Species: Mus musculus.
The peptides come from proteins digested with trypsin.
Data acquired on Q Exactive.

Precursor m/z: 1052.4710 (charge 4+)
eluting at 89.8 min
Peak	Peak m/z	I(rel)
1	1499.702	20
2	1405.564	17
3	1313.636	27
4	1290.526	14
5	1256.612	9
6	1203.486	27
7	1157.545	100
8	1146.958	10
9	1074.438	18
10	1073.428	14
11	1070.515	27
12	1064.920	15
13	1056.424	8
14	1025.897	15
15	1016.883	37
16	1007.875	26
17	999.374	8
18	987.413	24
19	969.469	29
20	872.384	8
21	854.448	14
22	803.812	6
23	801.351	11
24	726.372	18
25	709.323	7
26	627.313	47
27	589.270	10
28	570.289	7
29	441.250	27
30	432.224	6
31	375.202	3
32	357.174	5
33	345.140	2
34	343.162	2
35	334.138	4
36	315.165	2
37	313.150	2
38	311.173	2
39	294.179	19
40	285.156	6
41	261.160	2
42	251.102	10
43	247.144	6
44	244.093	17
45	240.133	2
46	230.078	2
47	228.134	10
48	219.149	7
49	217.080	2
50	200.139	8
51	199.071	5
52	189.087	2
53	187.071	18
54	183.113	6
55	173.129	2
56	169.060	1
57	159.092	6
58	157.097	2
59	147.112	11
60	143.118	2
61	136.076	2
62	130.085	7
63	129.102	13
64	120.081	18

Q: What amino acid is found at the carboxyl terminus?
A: Lysine, symbol K.

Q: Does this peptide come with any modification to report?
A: No, none.

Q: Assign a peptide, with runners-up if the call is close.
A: DYGPRPDADSESDNSDNNTIFVQGLGEGVSTDQVGEFFK (0.99)

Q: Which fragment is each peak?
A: 1157.545 -> y10, 627.313 -> y5, 1016.883 -> b19-H2O 2+, 969.469 -> y8, 441.250 -> y3, 1203.486 -> b11, 1313.636 -> y12, 1070.515 -> y9, 987.413 -> b9, 1499.702 -> y14, 294.179 -> y2, 120.081 -> imm F, 1074.438 -> b10, 726.372 -> y6, 187.071 -> int. DA, 1405.564 -> b13, 244.093 -> int. DQ, 1025.897 -> b19 2+, 854.448 -> y7, 1290.526 -> b12, 1073.428 -> b20-H2O 2+, 129.102 -> y1-H2O, 801.351 -> b7, 147.112 -> y1, 589.270 -> b5, 228.134 -> int. VQ, 1146.958 -> b21-H2O 2+, 251.102 -> a2, 1256.612 -> y11, 1056.424 -> b10-H2O, 200.139 -> int. VQ-CO, 872.384 -> b8, 570.289 -> y4, 130.085 -> y1-NH3, 219.149 -> int. FV-CO, 247.144 -> int. FV, 432.224 -> int. FVQG, 803.812 -> b15 2+, 285.156 -> int. VQG, 199.071 -> int. SE-H2O, 357.174 -> int. GLGE, 334.138 -> int. GEF, 375.202 -> int. FVQ, 136.076 -> imm Y, 345.140 -> int. TDQ, 217.080 -> int. SE, 261.160 -> int. IF, 343.162 -> int. DQV, 157.097 -> int. GV, 189.087 -> int. ST, 230.078 -> int. DN

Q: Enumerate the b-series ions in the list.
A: b5, b7, b8, b9, b10, b11, b12, b13, b15 and b19.

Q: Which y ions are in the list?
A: y1, y2, y3, y4, y5, y6, y7, y8, y9, y10, y11, y12 and y14.

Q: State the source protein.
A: TAF15 RNA polymerase II, TATA box binding protein (TBP)-associated factor (Taf15, Q8BQ46), residues 215 to 253.

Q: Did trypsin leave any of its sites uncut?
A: There are none.